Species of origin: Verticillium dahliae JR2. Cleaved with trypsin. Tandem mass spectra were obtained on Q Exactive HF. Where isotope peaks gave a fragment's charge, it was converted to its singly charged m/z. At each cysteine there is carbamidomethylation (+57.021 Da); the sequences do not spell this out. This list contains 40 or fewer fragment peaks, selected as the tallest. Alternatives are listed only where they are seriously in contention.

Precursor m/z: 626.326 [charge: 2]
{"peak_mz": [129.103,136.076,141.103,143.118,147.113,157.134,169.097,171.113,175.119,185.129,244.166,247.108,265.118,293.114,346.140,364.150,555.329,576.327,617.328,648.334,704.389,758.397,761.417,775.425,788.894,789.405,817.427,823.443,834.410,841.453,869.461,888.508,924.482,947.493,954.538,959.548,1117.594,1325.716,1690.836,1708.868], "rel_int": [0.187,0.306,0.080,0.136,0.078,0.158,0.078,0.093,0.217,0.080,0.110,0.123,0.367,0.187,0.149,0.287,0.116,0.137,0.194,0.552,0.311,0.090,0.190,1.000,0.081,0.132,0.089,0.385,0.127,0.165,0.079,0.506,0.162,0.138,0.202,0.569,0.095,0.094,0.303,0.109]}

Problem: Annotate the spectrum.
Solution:
m/z 175.12: y(1) +R
m/z 576.33: y(4) +CLK
m/z 704.39: y(5) +Q
m/z 775.43: y(6) +A
m/z 888.51: y(7) +I
m/z 959.55: y(8) +A
m/z 293.11: b(2) +EY
m/z 364.15: b(3) +A
m/z 758.40: y(6)-NH3
m/z 346.14: b(3)-H2O
m/z 265.12: a(2)
m/z 617.33: precursor-H2O²⁺
m/z 157.13: AI-CO internal
m/z 185.13: AI internal
m/z 136.08: immonium Y

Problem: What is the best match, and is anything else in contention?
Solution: EYAIAQCLKR (very strong, 99%)

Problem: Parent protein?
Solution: ATP-dependent RNA helicase DOB1 (BJF96_g3877, A0AA44WN79), residues 202 to 211 (not unique: other genes encoding it, 1).